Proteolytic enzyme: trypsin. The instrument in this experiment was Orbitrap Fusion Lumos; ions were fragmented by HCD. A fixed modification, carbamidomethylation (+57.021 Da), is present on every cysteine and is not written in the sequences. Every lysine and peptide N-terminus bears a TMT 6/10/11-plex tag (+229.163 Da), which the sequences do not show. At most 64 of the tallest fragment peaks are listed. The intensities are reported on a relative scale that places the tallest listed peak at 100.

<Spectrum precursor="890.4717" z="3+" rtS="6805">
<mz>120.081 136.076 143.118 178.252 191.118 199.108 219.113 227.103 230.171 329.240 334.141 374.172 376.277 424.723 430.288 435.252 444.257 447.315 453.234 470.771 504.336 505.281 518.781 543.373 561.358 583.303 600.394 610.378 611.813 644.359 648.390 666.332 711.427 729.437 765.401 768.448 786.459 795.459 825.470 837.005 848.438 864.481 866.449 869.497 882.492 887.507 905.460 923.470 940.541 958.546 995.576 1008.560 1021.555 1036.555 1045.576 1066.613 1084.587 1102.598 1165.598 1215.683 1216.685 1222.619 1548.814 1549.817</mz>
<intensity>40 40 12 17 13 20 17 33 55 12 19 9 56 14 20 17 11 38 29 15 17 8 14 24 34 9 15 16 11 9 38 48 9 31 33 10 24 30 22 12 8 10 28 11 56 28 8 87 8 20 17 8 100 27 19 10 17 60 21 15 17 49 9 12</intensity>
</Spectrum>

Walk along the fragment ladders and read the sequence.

The precursor has m/z 890.4717 and charge 3+, which gives a neutral mass of 2668.393 Da.

y ladder (C-terminus first), start = water + proton (19.018):
y1 376.277: +357.259 = K(+229.16)
y2 447.315: +71.038 = A
y3 610.378: +163.063 = Y
y4 711.427: +101.049 = T
y5 768.448: +57.021 = G
y6 825.470: +57.022 = G
y7 882.492: +57.022 = G
y8 995.576: +113.084 = L/I
y9 1066.613: +71.037 = A
What is left from the last y ion to MH+: 1602.79 = a gap, not read here

b series, read from the N-terminus, starting from a proton (1.007):
b? 666.332: +665.325 = a gap, not read here
b? 765.401: +99.069 = V
b? 866.449: +101.048 = T
b? 923.470: +57.021 = G
b? 1036.555: +113.085 = L/I
b? 1165.598: +129.043 = E
b? 1222.619: +57.021 = G

From b 1222.619, y 1066.613 and the neutral mass: 381.18 = a gap, not read here

From these steps alone: [665.325 Da]VTGLEG[381.18 Da]ALGGGTYAK. Any L could be I.

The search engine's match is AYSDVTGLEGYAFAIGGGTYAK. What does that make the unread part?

665.325 = [+229.1629]-AYSD (calculated 665.322)
381.18 = YAF (calculated 381.169)
The whole peptide comes to 2668.379 Da, against 2668.393 measured.

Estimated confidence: near certain
Peak identities:
m/z 120.081: imm F
m/z 136.076: imm Y
m/z 191.118: internal-AF-CO
m/z 219.113: internal-AF
m/z 230.171: cleaved tag
m/z 376.277: y1
m/z 430.288: y2-NH3
m/z 447.315: y2
m/z 610.378: y3
m/z 666.332: b4
m/z 711.427: y4
m/z 765.401: b5
m/z 768.448: y5
m/z 825.470: y6
m/z 848.438: b6-H2O
m/z 864.481: y7-H2O
m/z 866.449: b6
m/z 882.492: y7
m/z 905.460: b7-H2O
m/z 923.470: b7
m/z 995.576: y8
m/z 1008.560: a8
m/z 1036.555: b8
m/z 1066.613: y9
m/z 1165.598: b9
m/z 1222.619: b10